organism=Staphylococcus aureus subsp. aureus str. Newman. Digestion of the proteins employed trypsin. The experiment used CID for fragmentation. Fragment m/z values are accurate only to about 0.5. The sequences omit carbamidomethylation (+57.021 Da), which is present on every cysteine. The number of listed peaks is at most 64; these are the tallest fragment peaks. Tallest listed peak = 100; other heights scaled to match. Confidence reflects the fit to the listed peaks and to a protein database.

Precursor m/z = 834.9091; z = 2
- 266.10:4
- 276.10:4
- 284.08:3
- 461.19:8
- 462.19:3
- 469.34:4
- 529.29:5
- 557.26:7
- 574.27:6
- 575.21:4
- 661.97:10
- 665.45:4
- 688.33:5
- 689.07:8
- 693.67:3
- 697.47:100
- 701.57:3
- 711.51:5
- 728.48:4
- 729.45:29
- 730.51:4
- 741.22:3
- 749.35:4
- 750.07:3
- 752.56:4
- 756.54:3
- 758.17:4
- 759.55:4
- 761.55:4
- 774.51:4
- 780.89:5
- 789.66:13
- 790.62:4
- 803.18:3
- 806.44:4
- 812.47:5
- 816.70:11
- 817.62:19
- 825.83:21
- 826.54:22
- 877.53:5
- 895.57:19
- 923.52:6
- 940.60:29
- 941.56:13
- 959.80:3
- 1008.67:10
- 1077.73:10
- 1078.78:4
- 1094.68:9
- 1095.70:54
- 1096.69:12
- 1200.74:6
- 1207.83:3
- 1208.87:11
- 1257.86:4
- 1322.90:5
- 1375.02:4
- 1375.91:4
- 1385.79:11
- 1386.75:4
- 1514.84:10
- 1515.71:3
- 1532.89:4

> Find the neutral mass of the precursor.
1667.804 Da, where the mass equals 2 times (m/z − 1.00728).

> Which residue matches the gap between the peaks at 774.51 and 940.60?
The interval measures 166.09 and matches arginine (R) with a heavy SILAC label, residue mass 166.11.

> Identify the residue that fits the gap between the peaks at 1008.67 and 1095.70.
The gap is 87.03, which matches serine (S), residue mass 87.03.

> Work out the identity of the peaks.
[(469.34, "y4"), (729.45, "y6"), (895.57, "y7"), (1008.67, "y8"), (1095.70, "y9"), (1208.87, "y10"), (1322.90, "y11"), (661.97, "y11(2+)"), (697.47, "y12(2+)"), (276.10, "b2"), (461.19, "b4"), (574.27, "b5"), (774.51, "b7"), (940.60, "b8"), (1200.74, "b10"), (1385.79, "b12"), (1514.84, "b13"), (711.51, "y6-H2O"), (877.53, "y7-H2O"), (1077.73, "y9-H2O"), (1375.91, "y12-H2O"), (557.26, "b5-NH3"), (756.54, "b7-H2O"), (923.52, "b8-NH3"), (825.83, "prec-H2O(2+)"), (462.19, "b4 isotope"), (730.51, "y6 isotope"), (941.56, "b8 isotope"), (1078.78, "y9-H2O isotope"), (1096.69, "y9 isotope"), (1386.75, "b12 isotope"), (1515.71, "b13 isotope")]

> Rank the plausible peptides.
CDANISLR[Label:13C(6)15N(4)]PYGQEK[Label:13C(6)15N(2)]
Confidence in the match: 0.99

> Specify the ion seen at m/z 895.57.
m/z 895.57 is labelled y7, which refers to the last 7 residues (RPYGQEK), charge 1+.